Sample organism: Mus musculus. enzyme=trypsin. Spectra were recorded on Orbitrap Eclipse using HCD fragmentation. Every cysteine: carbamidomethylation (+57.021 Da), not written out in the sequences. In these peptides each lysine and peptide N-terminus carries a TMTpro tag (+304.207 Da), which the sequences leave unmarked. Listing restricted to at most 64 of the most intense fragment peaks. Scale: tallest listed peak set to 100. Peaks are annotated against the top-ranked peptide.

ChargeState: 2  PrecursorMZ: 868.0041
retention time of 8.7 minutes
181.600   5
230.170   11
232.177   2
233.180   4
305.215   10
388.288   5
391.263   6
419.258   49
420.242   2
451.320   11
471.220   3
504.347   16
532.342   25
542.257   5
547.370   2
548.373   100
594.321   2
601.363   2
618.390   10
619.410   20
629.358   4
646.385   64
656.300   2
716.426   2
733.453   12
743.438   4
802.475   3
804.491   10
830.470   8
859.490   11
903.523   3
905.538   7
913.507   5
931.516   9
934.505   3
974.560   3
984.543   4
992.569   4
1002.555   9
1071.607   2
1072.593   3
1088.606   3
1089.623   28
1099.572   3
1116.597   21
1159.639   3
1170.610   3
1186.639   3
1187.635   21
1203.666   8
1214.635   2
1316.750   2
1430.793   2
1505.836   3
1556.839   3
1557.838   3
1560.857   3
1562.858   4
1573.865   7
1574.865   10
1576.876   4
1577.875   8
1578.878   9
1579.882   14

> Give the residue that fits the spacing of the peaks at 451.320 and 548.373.
They sit 97.053 apart, and that matches proline (P) (residue mass 97.053).

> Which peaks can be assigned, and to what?
451.320,y1 +K
548.373,y2 +P
619.410,y3 +A
733.453,y4 +N
804.491,y5 +A
905.538,y6 +T
992.569,y7 +S
1089.623,y8 +P
1203.666,y9 +N
1316.750,y10 +I
419.258,b1 +N
532.342,b2 +I
646.385,b3 +N
743.438,b4 +P
830.470,b5 +S
931.516,b6 +T
1002.555,b7 +A
1116.597,b8 +N
1187.635,b9 +A
716.426,y4-NH3
974.560,y7-H2O
1071.607,y8-H2O
1072.593,y8-NH3
1186.639,y9-NH3
629.358,b3-NH3
913.507,b6-H2O
984.543,b7-H2O
1099.572,b8-NH3
1170.610,b9-NH3
391.263,a1
504.347,a2
618.390,a3
802.475,a5
903.523,a6
1088.606,a8
1159.639,a9
859.490,p-NH3++
471.220,internal PSTAN
542.257,internal PSTANA
305.215,whole tag

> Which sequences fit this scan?
NINPSTANAPK - high, 99%